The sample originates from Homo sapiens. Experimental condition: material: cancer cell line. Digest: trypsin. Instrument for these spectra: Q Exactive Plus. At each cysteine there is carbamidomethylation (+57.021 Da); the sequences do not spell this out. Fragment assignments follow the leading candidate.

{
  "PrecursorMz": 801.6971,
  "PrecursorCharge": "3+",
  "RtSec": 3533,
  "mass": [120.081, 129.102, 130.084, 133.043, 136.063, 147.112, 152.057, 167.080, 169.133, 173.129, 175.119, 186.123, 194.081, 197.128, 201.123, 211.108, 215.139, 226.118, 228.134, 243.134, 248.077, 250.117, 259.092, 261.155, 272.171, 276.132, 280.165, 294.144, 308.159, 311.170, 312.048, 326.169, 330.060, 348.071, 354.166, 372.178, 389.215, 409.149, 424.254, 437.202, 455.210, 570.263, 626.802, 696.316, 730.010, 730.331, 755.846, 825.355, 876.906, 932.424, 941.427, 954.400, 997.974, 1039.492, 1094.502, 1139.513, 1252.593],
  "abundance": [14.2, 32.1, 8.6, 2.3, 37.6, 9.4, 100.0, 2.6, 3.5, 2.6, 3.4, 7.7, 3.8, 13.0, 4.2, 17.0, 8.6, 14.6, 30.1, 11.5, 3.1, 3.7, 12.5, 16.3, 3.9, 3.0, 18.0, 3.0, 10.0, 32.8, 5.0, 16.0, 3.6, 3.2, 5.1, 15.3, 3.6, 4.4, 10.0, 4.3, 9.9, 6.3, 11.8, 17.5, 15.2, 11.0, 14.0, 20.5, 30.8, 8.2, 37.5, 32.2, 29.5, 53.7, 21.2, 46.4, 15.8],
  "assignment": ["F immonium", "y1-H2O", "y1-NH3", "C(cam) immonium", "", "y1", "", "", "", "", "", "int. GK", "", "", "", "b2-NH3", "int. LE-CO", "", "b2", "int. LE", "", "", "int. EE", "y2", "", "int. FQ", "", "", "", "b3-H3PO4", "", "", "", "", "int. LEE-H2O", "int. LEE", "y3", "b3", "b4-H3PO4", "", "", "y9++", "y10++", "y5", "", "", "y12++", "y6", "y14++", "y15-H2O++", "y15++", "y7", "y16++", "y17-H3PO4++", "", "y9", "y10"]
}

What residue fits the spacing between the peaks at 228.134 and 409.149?
A difference of 181.015 is observed; it matches threonine (T) with phosphorylation, residue mass 181.014.

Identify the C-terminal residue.
The residue is lysine (K).

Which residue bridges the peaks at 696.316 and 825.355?
The gap equals 129.039 and corresponds to glutamate (E), which has a residue mass of 129.043.

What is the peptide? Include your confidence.
1. VQT[+79.9663]LEELEELGKEECFQNK (99%)

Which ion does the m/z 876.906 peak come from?
Peak at m/z 876.906, assigned y14++: the last 14 residues (ELEELGKEECFQNK), charge 2+.

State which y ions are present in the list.
y1, y2, y3, y5, y6, y7, y9, y10, y12, y14, y15 and y16.

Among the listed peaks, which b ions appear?
b2 and b3.

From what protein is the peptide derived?
U3 small nucleolar RNA-associated protein 14 homolog A (UTP14A, Q9BVJ6), residues 508 to 526.